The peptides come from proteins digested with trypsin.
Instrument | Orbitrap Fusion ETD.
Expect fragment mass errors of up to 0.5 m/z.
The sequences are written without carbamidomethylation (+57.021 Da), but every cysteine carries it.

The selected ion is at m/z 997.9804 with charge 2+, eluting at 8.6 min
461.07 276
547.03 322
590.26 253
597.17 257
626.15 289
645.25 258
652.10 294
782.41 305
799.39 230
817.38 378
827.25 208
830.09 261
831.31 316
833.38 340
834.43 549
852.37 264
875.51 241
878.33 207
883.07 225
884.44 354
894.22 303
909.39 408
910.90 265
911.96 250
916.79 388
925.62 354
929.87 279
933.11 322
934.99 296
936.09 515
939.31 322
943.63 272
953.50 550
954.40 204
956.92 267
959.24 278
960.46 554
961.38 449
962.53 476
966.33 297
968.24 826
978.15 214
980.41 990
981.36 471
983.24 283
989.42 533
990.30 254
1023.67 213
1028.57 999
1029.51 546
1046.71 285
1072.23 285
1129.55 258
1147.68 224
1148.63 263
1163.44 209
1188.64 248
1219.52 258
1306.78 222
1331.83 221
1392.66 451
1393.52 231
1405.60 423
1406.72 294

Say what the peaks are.
461.07: y4+
590.26: y5+
830.09: b8-H2O+
831.31: b8-NH3+
833.38: y7+
875.51: b16++
1129.55: y10-H2O+
1147.68: y10+
1392.66: y13+
1393.52: y13+ M+1
1405.60: b13+
1406.72: b13+ M+1

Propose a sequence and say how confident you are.
SEEEQSSASVKKDETNVK
Assignment confidence: 99%

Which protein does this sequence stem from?
Heterogeneous nuclear ribonucleoproteins C1/C2 (Hnrnpc, Q9Z204), residues 241 to 258.